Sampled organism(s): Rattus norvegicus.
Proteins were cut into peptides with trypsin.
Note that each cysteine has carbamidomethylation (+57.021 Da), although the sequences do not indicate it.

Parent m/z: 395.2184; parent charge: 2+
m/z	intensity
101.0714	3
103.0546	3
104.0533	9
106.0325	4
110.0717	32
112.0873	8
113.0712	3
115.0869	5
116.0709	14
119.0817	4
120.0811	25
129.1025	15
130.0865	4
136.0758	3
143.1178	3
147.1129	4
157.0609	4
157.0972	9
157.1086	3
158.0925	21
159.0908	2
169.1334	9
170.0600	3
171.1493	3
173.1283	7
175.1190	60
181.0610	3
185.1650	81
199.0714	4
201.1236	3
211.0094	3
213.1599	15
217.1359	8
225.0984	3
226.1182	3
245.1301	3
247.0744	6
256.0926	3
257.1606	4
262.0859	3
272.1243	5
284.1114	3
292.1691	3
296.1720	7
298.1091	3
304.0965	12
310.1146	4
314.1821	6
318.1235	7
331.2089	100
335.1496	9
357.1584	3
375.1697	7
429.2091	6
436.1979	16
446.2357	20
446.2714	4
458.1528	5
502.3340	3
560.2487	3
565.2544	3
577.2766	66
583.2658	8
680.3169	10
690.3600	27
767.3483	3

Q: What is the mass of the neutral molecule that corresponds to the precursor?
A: 788.422 Da, i.e. (m/z − 1.00728) × 2.

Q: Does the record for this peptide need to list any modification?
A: No, nothing to report.

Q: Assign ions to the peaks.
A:
175.12,y1 +R
331.21,y3 +GV
446.24,y4 +D
577.28,y5 +M
690.36,y6 +L
213.16,b2 +VL
157.11,y1-H2O
158.09,y1-NH3
257.16,y2-NH3
314.18,y3-NH3
429.21,y4-NH3
560.25,y5-NH3
185.17,a2
129.10,int(GV-CO)
157.10,int(GV)
217.14,int(LM-CO)
245.13,int(LM)
247.07,int(MD)
272.12,int(DGV)
304.10,int(MDG)
104.05,immonium M
112.09,immonium R-NH3

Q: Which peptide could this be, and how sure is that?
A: VLMDGVR [99%]

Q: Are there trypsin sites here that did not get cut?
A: No.